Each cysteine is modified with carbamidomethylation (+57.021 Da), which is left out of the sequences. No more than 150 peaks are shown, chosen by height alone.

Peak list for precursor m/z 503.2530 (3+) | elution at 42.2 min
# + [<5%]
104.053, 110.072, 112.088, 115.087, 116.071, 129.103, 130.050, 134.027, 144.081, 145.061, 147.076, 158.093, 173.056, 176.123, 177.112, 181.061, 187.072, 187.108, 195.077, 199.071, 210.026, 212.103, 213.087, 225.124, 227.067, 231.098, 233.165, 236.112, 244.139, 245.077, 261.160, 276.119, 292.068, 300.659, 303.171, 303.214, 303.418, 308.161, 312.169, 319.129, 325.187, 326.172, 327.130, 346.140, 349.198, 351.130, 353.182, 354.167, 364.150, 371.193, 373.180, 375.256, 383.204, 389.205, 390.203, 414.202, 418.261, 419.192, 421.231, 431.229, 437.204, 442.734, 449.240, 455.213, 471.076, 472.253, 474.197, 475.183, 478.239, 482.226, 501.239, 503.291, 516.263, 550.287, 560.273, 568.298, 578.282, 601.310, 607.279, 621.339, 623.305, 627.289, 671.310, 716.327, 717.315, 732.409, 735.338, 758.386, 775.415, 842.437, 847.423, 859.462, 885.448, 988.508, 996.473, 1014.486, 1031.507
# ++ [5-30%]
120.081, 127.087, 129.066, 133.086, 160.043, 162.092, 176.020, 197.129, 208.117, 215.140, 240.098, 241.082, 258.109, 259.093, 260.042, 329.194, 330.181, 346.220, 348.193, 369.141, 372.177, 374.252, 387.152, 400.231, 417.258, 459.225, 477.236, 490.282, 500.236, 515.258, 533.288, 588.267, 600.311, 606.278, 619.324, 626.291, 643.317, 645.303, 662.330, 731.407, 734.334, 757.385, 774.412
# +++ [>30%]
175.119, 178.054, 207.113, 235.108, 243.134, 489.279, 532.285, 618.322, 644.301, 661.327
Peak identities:
207.113 a2
235.108 b2
532.285 y4
661.327 y5
243.134 internal LE
175.119 y1
644.301 y5-NH3
515.258 y4-NH3
417.258 y3
120.081 imm. F
215.140 internal LE-CO
348.193 b3
477.236 b4
241.082 internal EE-H2O
400.231 y3-NH3
372.177 internal LEE
369.141 internal EEQ-H2O
258.109 internal EQ
240.098 internal EQ-H2O
606.278 b5
643.317 y5-H2O
774.412 y6
662.330 y5 13C
387.152 internal EEQ
757.385 y6-NH3
259.093 internal EE
500.236 internal LEEQ
533.288 y4 13C
329.194 y2-NH3
459.225 b4-H2O
208.117 a2 13C
734.334 b6
346.220 y2
645.303 y5-NH3 13C
588.267 b5-H2O
330.181 b3-H2O
233.165 internal FL-CO
236.112 b2 13C
449.240 a4
578.282 a5
716.327 b6-H2O
227.067 internal ED-H2O
261.160 internal FL
442.734 y7-H2O++
353.182 internal EQI-H2O
158.093 y1-NH3
885.448 y7-NH3
354.167 internal LEE-H2O
390.203 internal FLE
371.193 internal EQI
516.263 y4-NH3 13C
187.072 internal DA
478.239 b4 13C
775.415 y6 13C
607.279 b5 13C
418.261 y3 13C
1014.486 y8-NH3
244.139 internal LE 13C
225.124 internal LE-H2O
349.198 b3 13C
847.423 b7
231.098 internal EE-CO
758.386 y6-NH3 13C
245.077 internal ED
373.180 internal LEE 13C
176.123 y1 13C
501.239 internal LEEQ 13C
735.338 b6 13C
1031.507 y8
112.088 imm. R-NH3
717.315 b6-NH3
Possible peptides:
  SFLEEQIEDAK(carb)R 90%
Formula: C64H102N18O24
Intensity explained: 62%
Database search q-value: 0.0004
Protein: Isocitrate dehydrogenase [NADP] (idh, A0A0S4KL79)
Taxon: Candidatus Nitrospira
Precursor neutral mass: 1506.737 Da
Order taken from the database: S1-F2

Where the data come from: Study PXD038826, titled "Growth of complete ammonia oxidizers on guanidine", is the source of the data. Source organism: Candidatus Nitrospira inopinata. The sample was digested using trypsin. Spectra from Q Exactive HF, fragmentation method HCD.